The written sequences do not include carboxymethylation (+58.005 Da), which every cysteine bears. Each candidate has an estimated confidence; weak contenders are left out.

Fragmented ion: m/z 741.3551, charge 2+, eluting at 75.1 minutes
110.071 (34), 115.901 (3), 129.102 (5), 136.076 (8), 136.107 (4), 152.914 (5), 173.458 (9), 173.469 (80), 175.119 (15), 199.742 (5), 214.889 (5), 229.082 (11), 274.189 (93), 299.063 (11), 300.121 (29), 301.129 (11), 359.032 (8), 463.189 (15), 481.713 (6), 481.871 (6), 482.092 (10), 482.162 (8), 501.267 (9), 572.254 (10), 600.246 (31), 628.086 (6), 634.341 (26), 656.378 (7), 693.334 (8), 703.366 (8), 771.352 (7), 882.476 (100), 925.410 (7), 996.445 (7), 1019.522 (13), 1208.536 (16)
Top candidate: [Formyl]-EAAYHPEVAPDVR
Est. probability: 85%
Close rivals: none of these - 15%
Modifications: formylation on the N-terminus; Molecular formula: C65H96N18O22; Mass error: +0.7 ppm; Matched intensity: 66%; Backbone bonds with an ion: 9 of 12; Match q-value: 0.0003; Protein match: Talin-1 (TLN1, Q9Y490); Protein's organism: Homo sapiens; Order not shown by the fragments: E1-A2, P6-E7, P10-D11
Assignments:
110.071 34 immonium H
115.901 3 none
129.102 5 none
136.076 8 immonium Y
136.107 4 none
152.914 5 none
173.458 9 none
173.469 80 none
175.119 15 y1
199.742 5 none
214.889 5 none
229.082 11 b2
274.189 93 y2
299.063 11 none
300.121 29 b3
301.129 11 int YH
359.032 8 none
463.189 15 b4
481.713 6 none
481.871 6 none
482.092 10 none
482.162 8 none
501.267 9 y9-18^2
572.254 10 a5
600.246 31 b5
628.086 6 none
634.341 26 none
656.378 7 y6
693.334 8 none
703.366 8 none
771.352 7 none
882.476 100 y8
925.410 7 b8
996.445 7 b9
1019.522 13 y9
1208.536 16 b11

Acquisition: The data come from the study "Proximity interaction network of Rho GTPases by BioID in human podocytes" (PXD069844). Source organism: Homo sapiens. Sample conditions: material: immortalized podocytes, streptavidin pulldown; treatment: BioID bait Rac1; genotype: wild type. Digestion enzyme: trypsin. Spectra from Orbitrap Fusion.